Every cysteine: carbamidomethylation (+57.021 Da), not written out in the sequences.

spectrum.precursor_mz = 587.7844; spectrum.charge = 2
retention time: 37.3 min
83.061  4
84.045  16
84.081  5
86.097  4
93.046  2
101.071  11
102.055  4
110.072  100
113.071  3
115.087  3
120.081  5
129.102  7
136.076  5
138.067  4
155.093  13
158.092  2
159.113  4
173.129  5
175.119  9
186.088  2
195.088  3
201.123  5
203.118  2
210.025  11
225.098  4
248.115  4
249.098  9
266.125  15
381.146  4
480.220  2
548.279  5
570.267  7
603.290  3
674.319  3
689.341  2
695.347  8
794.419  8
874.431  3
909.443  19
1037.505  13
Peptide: HQDVFSSAQR
P(correct): 99%
Calculated mass: 1173.5527 Da
Precursor error: +1.3 ppm
Share of listed intensity explained: 67%
Bonds covered: 6 of 9
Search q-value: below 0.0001
Ions assigned: 84.045 imm Q-17, 101.071 imm Q, 110.072 imm H, 120.081 imm F, 158.092 y1-17, 175.119 y1, 248.115 b2-18, 249.098 b2-17, 266.125 b2, 480.220 b4, 548.279 y5, 695.347 y6, 794.419 y7, 909.443 y8, 1037.505 y9

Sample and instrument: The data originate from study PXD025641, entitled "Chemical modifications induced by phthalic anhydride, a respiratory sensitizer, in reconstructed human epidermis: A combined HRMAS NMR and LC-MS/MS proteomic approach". The analysed material came from Homo sapiens. Proteins precipitated with ammonium acetate in methanol, reduced with DTT, alkylated with iodoacetamide, trypsin digested; C18 nanoLC (160 min gradient), Orbitrap with HCD fragmentation, data-dependent MS/MS. Experimental condition: material: reconstructed human epidermis; treatment: phthalic anhydride (13C). Digest: trypsin. Source instrument: Q Exactive HF.